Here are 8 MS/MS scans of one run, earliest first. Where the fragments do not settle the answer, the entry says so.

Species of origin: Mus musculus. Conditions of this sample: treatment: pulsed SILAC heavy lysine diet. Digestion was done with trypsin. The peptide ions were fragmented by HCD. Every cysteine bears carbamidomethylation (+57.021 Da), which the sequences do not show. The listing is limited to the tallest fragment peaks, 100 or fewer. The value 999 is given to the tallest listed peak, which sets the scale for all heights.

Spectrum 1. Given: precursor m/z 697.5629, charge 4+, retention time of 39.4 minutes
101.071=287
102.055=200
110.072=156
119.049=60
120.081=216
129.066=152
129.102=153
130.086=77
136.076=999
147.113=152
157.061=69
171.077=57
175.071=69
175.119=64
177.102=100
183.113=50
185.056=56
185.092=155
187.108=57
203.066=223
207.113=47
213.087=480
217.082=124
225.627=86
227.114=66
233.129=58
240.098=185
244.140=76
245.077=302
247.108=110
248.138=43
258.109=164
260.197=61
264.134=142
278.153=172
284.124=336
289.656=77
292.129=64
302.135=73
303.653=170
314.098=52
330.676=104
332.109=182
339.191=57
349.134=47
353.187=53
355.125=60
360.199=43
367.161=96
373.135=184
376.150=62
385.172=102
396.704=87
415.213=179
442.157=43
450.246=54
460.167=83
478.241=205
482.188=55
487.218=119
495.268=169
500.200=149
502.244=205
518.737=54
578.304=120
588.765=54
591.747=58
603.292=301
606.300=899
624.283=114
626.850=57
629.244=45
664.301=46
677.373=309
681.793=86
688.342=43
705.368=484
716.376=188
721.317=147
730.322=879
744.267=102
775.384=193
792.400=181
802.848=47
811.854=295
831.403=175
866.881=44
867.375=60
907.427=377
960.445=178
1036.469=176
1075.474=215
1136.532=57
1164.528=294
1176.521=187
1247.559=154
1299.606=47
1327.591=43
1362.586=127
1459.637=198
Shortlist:
1. SRSFQVSDEQYPDATDEDLTSHMK as its M+1 isotope: 0.99
Bonds covered: 21 of 23
Protein match: Osteopontin (Spp1, P10923)
Position in protein: 156-179
Residues the ladder does not order: S1-R2, S3-F4
Interpreted peaks: imm Q 101.071; imm E 102.055; imm H 110.072; imm F 120.081; y_1-H2O 129.102; y_1-NH3 130.086; imm Y 136.076; y_1 147.113; int SD-CO 175.071; int SD-H2O 185.056; int PD-CO 185.092; int VS 187.108; int SD 203.066; int PD 213.087; int TD 217.082; b_2-NH3 227.114; int EQ-H2O 240.098; b_2 244.140; int DE 245.077; int EQ 258.109; int QY-CO 264.134; y_2 278.153; int PDA 284.124; int QY 292.129; int VSD 302.135; b_5^2+ 303.653; int SDE-H2O 314.098; int SDE 332.109; b_6^2+ 353.187; int DEQ-H2O 355.125; int DEQ 373.135; int YPD 376.150; int PDAT 385.172; b_7^2+ 396.704; y_3 415.213; a_4 450.246; int SDEQ 460.167; b_4 478.241; y_13^3+ 487.218; int PDATD 500.200; y_4 502.244; b_9^2+ 518.737; a_5 578.304; y_10^2+ 588.765; y_5 603.292; b_5 606.300; y_11^2+ 624.283; int PDATDE 629.244; b_11^2+ 664.301; a_6 677.373; y_12^2+ 681.793; b_6-NH3 688.342; b_6 705.368; y_6 716.376; y_13-H2O^2+ 721.317; y_13^2+ 730.322; b_7 792.400; y_14-H2O^2+ 802.848; y_14^2+ 811.854; y_7 831.403; y_15-H2O^2+ 866.881; y_15-NH3^2+ 867.375; b_8 907.427; y_8 960.445; b_9 1036.469; y_9 1075.474; a_10 1136.532; b_10 1164.528; y_10 1176.521; y_11 1247.559; b_11 1327.591; y_12 1362.586; y_13 1459.637

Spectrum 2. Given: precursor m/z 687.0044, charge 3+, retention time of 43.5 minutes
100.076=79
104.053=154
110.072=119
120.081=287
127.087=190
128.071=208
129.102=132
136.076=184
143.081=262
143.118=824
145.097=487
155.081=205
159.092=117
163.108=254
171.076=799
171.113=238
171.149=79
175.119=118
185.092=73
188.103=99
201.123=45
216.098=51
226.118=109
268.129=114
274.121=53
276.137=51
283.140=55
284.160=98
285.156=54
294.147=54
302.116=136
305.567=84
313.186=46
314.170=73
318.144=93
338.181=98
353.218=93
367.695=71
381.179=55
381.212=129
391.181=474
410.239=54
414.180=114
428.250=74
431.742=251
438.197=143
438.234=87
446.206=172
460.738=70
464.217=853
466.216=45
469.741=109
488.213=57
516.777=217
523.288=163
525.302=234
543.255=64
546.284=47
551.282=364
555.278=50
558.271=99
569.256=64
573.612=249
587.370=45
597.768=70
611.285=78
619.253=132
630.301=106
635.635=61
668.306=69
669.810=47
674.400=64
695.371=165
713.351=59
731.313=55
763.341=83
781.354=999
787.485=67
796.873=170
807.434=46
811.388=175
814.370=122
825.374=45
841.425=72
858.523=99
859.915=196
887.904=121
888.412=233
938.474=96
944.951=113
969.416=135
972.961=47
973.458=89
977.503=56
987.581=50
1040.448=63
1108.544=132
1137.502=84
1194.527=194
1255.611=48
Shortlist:
1. GLP[+15.9949]GP[+15.9949]P[+15.9949]GIKGPAGMP[+15.9949]GFP[+15.9949]GM[+15.9949]K: 0.45
2. GLP[+15.9949]GPP[+15.9949]GIKGP[+15.9949]AGMP[+15.9949]GFP[+15.9949]GM[+15.9949]K: 0.15
Interpreted peaks, assuming the first: imm M 104.053; imm F 120.081; y_1-H2O 129.102; a_2 143.118; b_2 171.113; int GPA 226.118; y_2-H2O 276.137; int GPAG 283.140; b_3 284.160; y_2 294.147; int GMP[+15.9949] 302.116; int P[+15.9949]GF 318.144; y_7^2+ 391.181; y_4-H2O 446.206; y_4 464.217; int P[+15.9949]GFP[+15.9949]G 488.213; int P[+15.9949]P[+15.9949]GIK 525.302; y_11^2+ 569.256; y_12^2+ 597.768; y_5 611.285; y_19^3+ 630.301; y_6 668.306; y_7 781.354; y_17^2+ 859.915; y_19^2+ 944.951; y_9 969.416; y_10 1040.448; y_11 1137.502; y_12 1194.527

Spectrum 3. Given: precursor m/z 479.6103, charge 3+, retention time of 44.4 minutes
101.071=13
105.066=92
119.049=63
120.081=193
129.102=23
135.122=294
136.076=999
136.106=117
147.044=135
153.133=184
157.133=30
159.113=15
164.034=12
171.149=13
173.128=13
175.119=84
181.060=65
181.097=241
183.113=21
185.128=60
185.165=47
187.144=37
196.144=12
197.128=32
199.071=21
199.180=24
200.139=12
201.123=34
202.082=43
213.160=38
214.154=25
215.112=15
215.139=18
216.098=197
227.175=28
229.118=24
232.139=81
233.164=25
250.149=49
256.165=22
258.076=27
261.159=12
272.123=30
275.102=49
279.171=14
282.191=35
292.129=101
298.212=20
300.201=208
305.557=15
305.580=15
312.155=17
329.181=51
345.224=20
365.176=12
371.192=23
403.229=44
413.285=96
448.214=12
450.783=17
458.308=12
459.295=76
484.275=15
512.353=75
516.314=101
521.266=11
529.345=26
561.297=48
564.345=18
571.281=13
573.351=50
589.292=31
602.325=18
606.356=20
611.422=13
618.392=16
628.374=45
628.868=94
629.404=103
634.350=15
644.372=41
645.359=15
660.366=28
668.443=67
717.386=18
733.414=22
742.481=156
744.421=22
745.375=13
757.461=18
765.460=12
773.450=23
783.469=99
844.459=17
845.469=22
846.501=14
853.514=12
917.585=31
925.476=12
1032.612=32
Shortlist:
1. YQLDK[+6.0201]DGVVLFK[+6.0201]: 0.99
Bonds covered: 10 of 11
Protein match: Protein disulfide-isomerase (P4hb, P09103)
Position in protein: 198-209
Residues the ladder does not order: Y1-Q2
Interpreted peaks: imm Q 101.071; imm F 120.081; y_1-H2O 135.122; imm Y 136.076; y_1-NH3 136.106; y_1 153.133; int VL-CO 185.165; int LD-CO 201.123; int VL 213.160; int LD 229.118; int LF-CO 233.164; int DK[+6.0201] 250.149; int GVV 256.165; int LF 261.159; int DGV 272.123; b_2-NH3 275.102; y_2-H2O 282.191; b_2 292.129; y_2 300.201; int DK[+6.0201]D 365.176; int DGVV 371.192; y_3 413.285; y_8-NH3^2+ 450.783; y_8^2+ 459.295; y_4 512.353; y_10-H2O^2+ 564.345; y_10^2+ 573.351; y_5 611.422; y_11-H2O^2+ 628.374; y_11-NH3^2+ 628.868; y_6 668.443; y_7-H2O 765.460; y_7 783.469; y_8 917.585; b_8 925.476; y_9 1032.612

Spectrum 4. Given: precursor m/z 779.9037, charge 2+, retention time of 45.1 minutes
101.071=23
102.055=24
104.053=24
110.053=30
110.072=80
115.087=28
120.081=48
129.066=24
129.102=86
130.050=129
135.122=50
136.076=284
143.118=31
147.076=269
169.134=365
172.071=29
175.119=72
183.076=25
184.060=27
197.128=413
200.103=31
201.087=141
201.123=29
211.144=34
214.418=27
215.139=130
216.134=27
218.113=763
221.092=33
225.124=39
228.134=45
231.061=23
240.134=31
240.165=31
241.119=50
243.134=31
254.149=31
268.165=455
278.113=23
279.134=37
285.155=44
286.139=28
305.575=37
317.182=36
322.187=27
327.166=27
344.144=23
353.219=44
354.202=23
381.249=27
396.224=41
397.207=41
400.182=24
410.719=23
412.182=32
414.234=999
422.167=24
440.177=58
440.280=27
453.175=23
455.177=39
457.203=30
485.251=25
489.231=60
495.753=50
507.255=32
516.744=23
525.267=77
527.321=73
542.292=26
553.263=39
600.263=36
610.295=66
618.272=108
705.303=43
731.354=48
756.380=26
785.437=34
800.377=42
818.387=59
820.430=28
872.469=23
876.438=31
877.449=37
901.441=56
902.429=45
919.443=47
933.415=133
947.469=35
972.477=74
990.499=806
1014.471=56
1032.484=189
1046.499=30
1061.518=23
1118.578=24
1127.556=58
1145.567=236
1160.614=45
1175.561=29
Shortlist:
1. SGESKESLDVIPVAQ: 0.99
Bonds covered: 10 of 14
Protein match: Osteopontin (Spp1, P10923)
Position in protein: 180-194
Residues the ladder does not order: S1-K5
Interpreted peaks: imm Q 101.071; imm E 102.055; y_1-H2O 129.066; y_1-NH3 130.050; y_1 147.076; int PV-CO 169.134; int PV 197.128; y_2-H2O 200.103; y_2-NH3 201.087; int SL 201.123; int IP 211.144; int SK 216.134; y_2 218.113; int PVA 268.165; y_3 317.182; int IPVA 381.249; y_4-H2O 396.224; y_4-NH3 397.207; y_4 414.234; b_5 489.231; b_10^2+ 516.744; y_5 527.321; b_6-H2O 600.263; b_6 618.272; b_7 705.303; b_8-H2O 800.377; b_8 818.387; b_9 933.415; b_10-H2O 1014.471; b_10 1032.484; b_11-H2O 1127.556; b_11 1145.567

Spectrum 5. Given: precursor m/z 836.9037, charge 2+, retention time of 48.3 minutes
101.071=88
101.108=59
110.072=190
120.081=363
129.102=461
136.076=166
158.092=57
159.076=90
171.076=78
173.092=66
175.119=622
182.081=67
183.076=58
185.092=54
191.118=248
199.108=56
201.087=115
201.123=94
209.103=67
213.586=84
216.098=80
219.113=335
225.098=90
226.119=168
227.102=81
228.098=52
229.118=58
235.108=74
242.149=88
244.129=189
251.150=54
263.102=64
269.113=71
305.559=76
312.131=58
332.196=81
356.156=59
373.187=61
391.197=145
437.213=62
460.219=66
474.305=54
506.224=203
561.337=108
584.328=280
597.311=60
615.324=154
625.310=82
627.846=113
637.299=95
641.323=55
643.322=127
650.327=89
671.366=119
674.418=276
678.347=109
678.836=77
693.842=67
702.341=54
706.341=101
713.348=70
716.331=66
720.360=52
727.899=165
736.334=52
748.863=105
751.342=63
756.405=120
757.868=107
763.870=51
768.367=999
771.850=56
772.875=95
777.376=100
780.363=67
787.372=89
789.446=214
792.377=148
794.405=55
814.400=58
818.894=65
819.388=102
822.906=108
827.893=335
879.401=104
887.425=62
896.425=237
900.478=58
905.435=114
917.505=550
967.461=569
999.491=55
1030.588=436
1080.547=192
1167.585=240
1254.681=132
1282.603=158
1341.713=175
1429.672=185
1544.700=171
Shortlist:
1. KDFDSLAQPSFFDR: 0.99
Bonds covered: 10 of 13
Protein match: Collagen alpha-2(VI) chain (Col6a2, Q02788)
Position in protein: 1015-1028
Residues the ladder does not order: P9-F11, F12-D13
Interpreted peaks: imm Q 101.071; a_1 101.108; imm F 120.081; y_1-NH3 158.092; y_1 175.119; b_2-H2O 226.119; b_2-NH3 227.102; b_2 244.129; b_3-H2O 373.187; b_3 391.197; y_3 437.213; int QPSF 460.219; b_4 506.224; a_6 678.347; b_6 706.341; y_6-NH3 751.342; y_6 768.367; b_7 777.376; prec-H2O^2+ 827.893; y_7-NH3 879.401; b_8-H2O 887.425; y_7 896.425; b_8 905.435; y_8 967.461; y_9 1080.547; y_10 1167.585; y_11 1282.603; y_12 1429.672; y_13 1544.700

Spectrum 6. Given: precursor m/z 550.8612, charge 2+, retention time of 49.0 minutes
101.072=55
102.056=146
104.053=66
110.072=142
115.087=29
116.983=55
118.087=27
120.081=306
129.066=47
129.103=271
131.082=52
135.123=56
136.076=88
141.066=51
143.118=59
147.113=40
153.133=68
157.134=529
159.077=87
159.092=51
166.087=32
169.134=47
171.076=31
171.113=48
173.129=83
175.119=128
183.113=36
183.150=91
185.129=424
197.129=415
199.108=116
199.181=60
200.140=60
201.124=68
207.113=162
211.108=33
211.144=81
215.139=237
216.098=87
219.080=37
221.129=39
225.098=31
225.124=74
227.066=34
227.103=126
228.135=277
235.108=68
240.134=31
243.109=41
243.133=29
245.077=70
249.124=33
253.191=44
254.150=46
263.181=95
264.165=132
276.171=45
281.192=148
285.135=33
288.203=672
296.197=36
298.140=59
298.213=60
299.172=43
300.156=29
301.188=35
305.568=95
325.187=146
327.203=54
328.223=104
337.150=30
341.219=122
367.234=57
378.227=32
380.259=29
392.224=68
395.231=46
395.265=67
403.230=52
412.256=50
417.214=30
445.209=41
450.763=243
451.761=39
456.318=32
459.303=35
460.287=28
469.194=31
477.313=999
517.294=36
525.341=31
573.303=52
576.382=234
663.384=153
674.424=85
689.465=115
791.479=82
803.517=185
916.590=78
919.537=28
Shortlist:
1. ALLNLVPVQK[+6.0201]: 0.99
Bonds covered: 8 of 9
Protein match: Band 3 anion transport protein (Slc4a1, P04919)
Position in protein: 344-353
Residues the ladder does not order: A1-L2
Interpreted peaks: imm Q 101.072; y_1-H2O 135.123; y_1 153.133; a_2 157.134; b_2 185.129; y_2-H2O 263.181; y_2-NH3 264.165; y_2 281.192; int VPV 296.197; b_3 298.213; int PVQ 325.187; int NLV 327.203; int LLN 341.219; y_3 380.259; b_4-NH3 395.231; b_4 412.256; y_4-H2O 459.303; y_4-NH3 460.287; y_4 477.313; b_5 525.341; y_5 576.382; y_6 689.465; y_7 803.517; y_8 916.590

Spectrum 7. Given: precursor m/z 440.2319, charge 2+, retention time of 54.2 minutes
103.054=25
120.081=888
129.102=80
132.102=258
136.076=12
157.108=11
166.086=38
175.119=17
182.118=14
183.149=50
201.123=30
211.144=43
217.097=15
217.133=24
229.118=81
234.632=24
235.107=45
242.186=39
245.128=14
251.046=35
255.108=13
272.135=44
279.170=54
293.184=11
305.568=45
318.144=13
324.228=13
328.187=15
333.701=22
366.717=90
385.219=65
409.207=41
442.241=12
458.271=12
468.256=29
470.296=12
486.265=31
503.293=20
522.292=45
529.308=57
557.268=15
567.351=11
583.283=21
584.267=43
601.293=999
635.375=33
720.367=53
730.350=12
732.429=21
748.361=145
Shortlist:
1. RDLTDFL: 0.98
Bonds covered: 5 of 6
Protein match: Collagen alpha-3(VI) chain (Col6a3, E9PWQ3)
Position in protein: 2569-2575
Residues the ladder does not order: R1-D2
Interpreted peaks: imm F 120.081; y_1 132.102; int DL-CO 201.123; int DL 229.118; b_4-H2O^2+ 234.632; b_2-NH3 255.108; b_2 272.135; y_2 279.170; b_3 385.219; a_4 458.271; b_4-H2O 468.256; b_4 486.265; b_5-H2O 583.283; b_5-NH3 584.267; b_5 601.293; a_6 720.367; b_6-H2O 730.350; b_6 748.361

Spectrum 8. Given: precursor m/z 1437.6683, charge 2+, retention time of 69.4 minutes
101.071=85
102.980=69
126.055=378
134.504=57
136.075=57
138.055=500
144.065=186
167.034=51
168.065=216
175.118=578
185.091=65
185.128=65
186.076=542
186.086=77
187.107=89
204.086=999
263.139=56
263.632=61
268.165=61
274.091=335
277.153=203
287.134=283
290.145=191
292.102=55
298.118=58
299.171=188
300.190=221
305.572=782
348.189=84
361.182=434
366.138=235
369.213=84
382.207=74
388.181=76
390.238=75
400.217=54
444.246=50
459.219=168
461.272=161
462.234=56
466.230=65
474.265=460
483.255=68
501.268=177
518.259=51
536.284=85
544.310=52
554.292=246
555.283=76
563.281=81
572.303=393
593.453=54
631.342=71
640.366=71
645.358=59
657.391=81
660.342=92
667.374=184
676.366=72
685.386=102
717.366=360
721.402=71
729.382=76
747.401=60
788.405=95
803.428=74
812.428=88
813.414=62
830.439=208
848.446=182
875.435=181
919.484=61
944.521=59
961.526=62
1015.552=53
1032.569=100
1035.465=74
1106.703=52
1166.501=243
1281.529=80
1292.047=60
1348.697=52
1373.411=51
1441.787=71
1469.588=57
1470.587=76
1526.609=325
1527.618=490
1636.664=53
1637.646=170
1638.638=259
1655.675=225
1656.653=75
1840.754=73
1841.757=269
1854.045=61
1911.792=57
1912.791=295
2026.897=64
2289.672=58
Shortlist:
1. LATTGQLYLAWQGGMDMCSAGWLADR as its M+2 isotope: 0.98
Bonds covered: 20 of 25
Protein match: Aggrecan core protein (Acan, Q61282)
Position in protein: 280-305
Residues the ladder does not order: L1-A2, T3-G5, W11-Q12, G14-M15
Interpreted peaks: imm Q 101.071; imm Y 136.075; y_1 175.118; b_2 185.128; b_3-H2O 268.165; int TGQ 287.134; y_2 290.145; int GQL 299.171; int YLA 348.189; y_3 361.182; b_4-H2O 369.213; int TTGQ 388.181; int LYL 390.238; int TGQL 400.217; b_5 444.246; int LYLA 461.272; int GQLY 462.234; y_4 474.265; a_6 544.310; b_6-H2O 554.292; b_6 572.303; a_7 657.391; y_5 660.342; b_7-H2O 667.374; b_7 685.386; y_6 717.366; y_7 788.405; b_8-H2O 830.439; b_8 848.446; y_8 875.435; b_9 961.526; b_10-NH3 1015.552; b_10 1032.569; y_9 1035.465; y_10 1166.501; y_11 1281.529; y_13 1469.588; y_13 iso1 1470.587; y_14 1526.609; y_14 iso1 1527.618; y_15-H2O 1636.664; y_15-NH3 1637.646; y_15-NH3 iso1 1638.638; y_16 1840.754; y_16 iso1 1841.757; y_17 1911.792; y_17 iso1 1912.791